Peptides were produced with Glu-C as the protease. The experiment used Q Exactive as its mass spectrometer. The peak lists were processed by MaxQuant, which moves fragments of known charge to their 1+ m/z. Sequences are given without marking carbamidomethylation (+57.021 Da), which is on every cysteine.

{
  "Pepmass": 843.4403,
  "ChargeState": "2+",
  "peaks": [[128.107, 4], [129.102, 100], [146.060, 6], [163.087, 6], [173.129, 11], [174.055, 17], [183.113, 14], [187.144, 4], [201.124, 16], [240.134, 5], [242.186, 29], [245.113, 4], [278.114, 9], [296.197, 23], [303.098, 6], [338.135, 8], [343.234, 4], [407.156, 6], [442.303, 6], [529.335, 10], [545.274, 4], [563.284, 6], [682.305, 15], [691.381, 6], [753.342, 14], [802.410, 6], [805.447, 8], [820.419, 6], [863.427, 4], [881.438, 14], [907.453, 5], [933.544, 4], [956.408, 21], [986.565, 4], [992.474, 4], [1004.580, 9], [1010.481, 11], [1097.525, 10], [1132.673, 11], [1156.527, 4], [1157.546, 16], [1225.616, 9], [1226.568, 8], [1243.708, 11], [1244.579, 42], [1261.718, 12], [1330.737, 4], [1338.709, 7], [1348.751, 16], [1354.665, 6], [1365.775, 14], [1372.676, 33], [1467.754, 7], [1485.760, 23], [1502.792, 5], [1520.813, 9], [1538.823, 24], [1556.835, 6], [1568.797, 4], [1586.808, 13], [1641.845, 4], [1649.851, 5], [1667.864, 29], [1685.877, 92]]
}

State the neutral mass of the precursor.
(m/z − 1.00728) × 2 = 1684.866 Da.

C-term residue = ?
E = glutamate.

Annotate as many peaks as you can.
338.135 is y2 +W[Trp->Kynurenin]E; 682.305 is y5 +KES; 753.342 is y6 +A; 881.438 is y7 +K; 1010.481 is y8 +E; 1157.546 is y9 +F; 1244.579 is y10 +S; 1372.676 is y11 +K; 1485.760 is y12 +L; 1586.808 is y13 +T; 201.124 is b2 +VT; 442.303 is b4 +LK; 529.335 is b5 +S; 805.447 is b7 +FE; 933.544 is b8 +K; 1004.580 is b9 +A; 1132.673 is b10 +K; 1261.718 is b11 +E; 1348.751 is b12 +S; 1538.823 is b13 +W[Trp->Kynurenin]; 407.156 is y3-H2O; 863.427 is y7-H2O; 992.474 is y8-H2O; 1226.568 is y10-H2O; 1354.665 is y11-H2O; 1467.754 is y12-H2O; 1568.797 is y13-H2O; 183.113 is b2-H2O; 296.197 is b3-H2O; 986.565 is b9-H2O; 1243.708 is b11-H2O; 1330.737 is b12-H2O; 1520.813 is b13-H2O; 173.129 is a2; 1685.877 is precursor; 242.186 is int. LK; 278.114 is int. SW[Trp->Kynurenin]; 343.234 is int. TLK

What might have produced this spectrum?
VTLKSFEKAKESW[Trp->Kynurenin]E
Match probability: 90%

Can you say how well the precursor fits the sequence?
The mass error is -0.7 ppm, as the calculated m/z is 843.4409.

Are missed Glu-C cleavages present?
Total missed: 2 (after E7 and E11).

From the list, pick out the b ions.
b2, b4, b5, b7, b8, b9, b10, b11, b12 and b13.